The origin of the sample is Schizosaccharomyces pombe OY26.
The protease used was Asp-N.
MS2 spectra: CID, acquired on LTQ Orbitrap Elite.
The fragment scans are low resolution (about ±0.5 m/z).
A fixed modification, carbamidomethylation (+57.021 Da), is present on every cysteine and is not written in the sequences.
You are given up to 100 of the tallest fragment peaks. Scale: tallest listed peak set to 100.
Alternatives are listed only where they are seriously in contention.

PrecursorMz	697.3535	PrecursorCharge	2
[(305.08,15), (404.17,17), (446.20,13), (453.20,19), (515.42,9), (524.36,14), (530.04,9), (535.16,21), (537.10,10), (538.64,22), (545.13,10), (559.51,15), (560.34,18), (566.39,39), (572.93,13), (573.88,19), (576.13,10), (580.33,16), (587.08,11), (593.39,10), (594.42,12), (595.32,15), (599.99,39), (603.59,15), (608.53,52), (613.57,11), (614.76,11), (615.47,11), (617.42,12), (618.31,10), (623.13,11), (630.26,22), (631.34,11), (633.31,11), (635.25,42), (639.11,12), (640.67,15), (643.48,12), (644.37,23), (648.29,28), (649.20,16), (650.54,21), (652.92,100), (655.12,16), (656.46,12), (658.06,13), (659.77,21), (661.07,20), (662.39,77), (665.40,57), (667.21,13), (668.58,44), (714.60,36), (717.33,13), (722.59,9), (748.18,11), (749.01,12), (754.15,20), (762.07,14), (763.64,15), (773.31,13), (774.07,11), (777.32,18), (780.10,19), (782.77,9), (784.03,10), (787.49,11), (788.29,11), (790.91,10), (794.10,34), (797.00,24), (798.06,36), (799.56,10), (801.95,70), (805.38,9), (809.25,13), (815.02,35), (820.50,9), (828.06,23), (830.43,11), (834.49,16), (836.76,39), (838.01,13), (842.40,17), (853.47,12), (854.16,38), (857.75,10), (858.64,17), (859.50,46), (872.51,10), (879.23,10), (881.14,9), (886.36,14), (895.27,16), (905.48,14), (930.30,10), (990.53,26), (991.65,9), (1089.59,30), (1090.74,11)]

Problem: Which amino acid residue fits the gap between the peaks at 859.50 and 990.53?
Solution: The gap is 131.03, which matches methionine (M), residue mass 131.04.

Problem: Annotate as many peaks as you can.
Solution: 404.17 y5, 648.29 y7, 859.50 b8, 990.53 b9, 1089.59 b10, 652.92 b13++, 905.48 y10-H2O, 453.20 b4-H2O, 991.65 b9 M+1, 1090.74 b10 M+1

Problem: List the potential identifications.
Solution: DINKSSTLMVSGAA
Estimated probability: 99%
Competing matches: none found